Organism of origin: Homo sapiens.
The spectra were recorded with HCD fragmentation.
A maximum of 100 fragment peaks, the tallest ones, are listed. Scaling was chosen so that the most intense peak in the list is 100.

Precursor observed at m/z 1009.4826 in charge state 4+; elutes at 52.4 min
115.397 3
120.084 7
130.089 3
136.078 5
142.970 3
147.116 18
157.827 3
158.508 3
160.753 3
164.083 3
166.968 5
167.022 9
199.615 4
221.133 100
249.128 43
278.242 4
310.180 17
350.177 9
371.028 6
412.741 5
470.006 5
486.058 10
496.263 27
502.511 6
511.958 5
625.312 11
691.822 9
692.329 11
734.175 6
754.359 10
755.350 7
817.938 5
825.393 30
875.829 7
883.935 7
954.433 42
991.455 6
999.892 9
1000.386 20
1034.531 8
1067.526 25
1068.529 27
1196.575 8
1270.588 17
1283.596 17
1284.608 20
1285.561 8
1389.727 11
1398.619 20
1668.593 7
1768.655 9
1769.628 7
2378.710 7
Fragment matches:
ion	m/z
y(1) +K	147.116
y(2) +Y	310.180
y(3) +W	496.263
y(4) +E	625.312
y(6) +AE	825.393
y(7) +E	954.433
y(8) +L	1067.526
y(10) +SE	1283.596
y(11) +D	1398.619
y(1)-NH3	130.089
internal-TFT	350.177
immonium F	120.084
immonium Y	136.078
y(8) isotope	1068.529
y(10) isotope	1284.608
Suggested sequence: PKETKRQAVAIIFTDDSARTFTC[+57.0215]DSELEAEEWYK
Chance of being right: 60%
Alternative assignments: n/a
Measured neutral mass: 4033.901 Da